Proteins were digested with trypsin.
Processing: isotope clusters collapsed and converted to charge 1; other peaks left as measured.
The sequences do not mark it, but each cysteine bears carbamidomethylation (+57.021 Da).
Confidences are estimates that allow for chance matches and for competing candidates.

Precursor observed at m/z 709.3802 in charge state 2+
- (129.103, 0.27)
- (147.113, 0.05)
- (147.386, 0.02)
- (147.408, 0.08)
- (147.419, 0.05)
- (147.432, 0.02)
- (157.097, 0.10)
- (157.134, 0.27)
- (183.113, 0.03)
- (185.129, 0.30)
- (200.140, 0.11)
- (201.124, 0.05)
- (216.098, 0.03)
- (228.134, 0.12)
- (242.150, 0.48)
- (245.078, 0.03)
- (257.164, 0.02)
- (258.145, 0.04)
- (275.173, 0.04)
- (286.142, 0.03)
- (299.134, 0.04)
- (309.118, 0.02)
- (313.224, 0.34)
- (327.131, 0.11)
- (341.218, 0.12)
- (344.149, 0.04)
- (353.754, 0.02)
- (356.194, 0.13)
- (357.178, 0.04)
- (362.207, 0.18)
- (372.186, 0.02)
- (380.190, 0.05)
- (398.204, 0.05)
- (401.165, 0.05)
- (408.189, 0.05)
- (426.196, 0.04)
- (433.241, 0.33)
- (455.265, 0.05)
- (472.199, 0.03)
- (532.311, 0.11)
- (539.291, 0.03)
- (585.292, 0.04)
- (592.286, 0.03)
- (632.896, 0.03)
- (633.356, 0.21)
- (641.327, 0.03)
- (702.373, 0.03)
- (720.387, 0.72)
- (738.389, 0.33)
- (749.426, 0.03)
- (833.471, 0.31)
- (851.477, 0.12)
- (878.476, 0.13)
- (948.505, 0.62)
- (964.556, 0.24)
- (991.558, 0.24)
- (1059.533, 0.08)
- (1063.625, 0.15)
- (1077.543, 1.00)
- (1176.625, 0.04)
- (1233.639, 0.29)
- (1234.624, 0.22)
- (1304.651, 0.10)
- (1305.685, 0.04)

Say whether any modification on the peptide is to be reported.
Modifications to report: none.

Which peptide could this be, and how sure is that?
{"LAGVEDISTVASQK": "confident, 99%"}

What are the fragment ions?
y10 = 1077.543 | y7 = 720.387 | y9 = 948.505 | b3 = 242.150 | a4 = 313.224 | y4 = 433.241 | y8 = 833.471 | b2 = 185.129 | y12 = 1233.639 | a2 = 157.134 | y1-H2O = 129.103 | y6 = 633.356 | y3 = 362.207 | internal-AGV = 228.134 | b4 = 341.218 | y5 = 532.311 | internal-GV = 157.097 | y13 = 1304.651 | y10-H2O = 1059.533 | internal-GVED = 401.165 | y1 = 147.113 | internal-IS = 201.124 | y2 = 275.173 | y2-NH3 = 258.145 | internal-AGVE = 357.178 | y11 = 1176.625 | b6 = 585.292 | internal-ED = 245.078 | y7-H2O = 702.373 | internal-IS-H2O = 183.113 | internal-GVE = 286.142 | internal-SQ = 216.098